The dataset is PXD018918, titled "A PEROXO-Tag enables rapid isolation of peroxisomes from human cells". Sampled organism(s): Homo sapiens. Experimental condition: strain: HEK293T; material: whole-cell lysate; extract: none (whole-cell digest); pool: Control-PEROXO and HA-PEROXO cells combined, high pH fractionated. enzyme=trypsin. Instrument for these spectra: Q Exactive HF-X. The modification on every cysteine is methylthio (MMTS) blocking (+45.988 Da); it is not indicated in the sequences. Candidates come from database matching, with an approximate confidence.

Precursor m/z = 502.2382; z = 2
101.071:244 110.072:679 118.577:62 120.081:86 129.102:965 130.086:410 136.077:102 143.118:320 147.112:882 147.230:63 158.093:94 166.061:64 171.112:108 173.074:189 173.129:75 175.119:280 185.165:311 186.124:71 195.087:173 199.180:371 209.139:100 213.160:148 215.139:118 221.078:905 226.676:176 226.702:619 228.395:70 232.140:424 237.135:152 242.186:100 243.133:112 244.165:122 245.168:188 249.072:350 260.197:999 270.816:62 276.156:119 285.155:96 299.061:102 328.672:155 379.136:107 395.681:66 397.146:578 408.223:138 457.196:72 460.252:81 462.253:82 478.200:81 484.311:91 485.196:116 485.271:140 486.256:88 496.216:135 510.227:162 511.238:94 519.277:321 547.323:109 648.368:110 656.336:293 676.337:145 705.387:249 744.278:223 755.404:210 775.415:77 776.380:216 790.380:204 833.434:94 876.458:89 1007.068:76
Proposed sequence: CVVHGSDLK
Assignment confidence: 99%
Modifications: only the fixed ones; Monoisotopic mass: 1002.4627 Da; Error: -0.8 ppm; Share of listed intensity explained: 48%; Stretches of unproven order: C1-V2, S6-D7
Ions assigned: imm H = 110.072 | y1-H2O = 129.102 | y1-NH3 = 130.086 | y1 = 147.112 | a2 = 221.078 | y2-H2O = 242.186 | b2 = 249.072 | y2 = 260.197 | y6++ = 328.672 | HGSD internal = 397.146 | y4 = 462.253 | b4 = 485.196 | y5 = 519.277 | y6 = 656.336 | b7 = 744.278 | y7 = 755.404